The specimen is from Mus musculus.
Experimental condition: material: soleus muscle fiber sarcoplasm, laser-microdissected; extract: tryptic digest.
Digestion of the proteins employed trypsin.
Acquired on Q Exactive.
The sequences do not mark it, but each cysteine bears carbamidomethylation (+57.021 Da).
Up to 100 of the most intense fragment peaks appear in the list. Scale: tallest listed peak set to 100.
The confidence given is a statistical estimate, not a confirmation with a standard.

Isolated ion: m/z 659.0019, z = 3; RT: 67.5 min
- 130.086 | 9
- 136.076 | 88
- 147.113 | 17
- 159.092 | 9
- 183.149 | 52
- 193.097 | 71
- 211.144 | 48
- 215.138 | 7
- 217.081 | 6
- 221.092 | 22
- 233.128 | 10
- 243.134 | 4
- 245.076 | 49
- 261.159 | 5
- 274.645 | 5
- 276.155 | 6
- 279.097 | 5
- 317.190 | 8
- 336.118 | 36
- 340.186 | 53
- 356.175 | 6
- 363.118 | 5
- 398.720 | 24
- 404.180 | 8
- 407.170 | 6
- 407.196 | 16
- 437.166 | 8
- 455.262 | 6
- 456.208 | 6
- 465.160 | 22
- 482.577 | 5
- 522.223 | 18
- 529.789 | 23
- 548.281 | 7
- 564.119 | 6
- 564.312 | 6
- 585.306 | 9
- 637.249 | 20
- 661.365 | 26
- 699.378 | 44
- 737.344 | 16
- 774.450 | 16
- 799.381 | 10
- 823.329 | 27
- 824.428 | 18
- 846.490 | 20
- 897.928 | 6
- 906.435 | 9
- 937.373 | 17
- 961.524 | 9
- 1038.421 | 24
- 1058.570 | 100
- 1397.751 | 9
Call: GYDEIPLEPN(deam)DKTEILK
Confidence: 98%
Modifications: deamidation on N10; Formula: C88H139N19O32; Error: +0.3 ppm; Share of listed intensity explained: 70%; Protein: Titin (Ttn, A2ASS6); Species: Mus musculus; Measured neutral mass: 1973.984 Da
Peaks accounted for:
mz,ion
130.09,y1-NH3
136.08,Y immonium
147.11,y1
183.15,int. IP-CO
193.10,a2
211.14,int. IP
215.14,int. EI-CO
217.08,int. DE-CO
221.09,b2
243.13,int. EI
245.08,int. DE
279.10,int. YD
336.12,b3
340.19,int. EIP
437.17,a4
456.21,int. PN(deam)DK
465.16,b4
529.79,y9++
585.31,y10-H2O++
699.38,y12++
737.34,b13++
846.49,y7
906.44,b16-NH3++
961.52,y8
1058.57,y9
1397.75,y12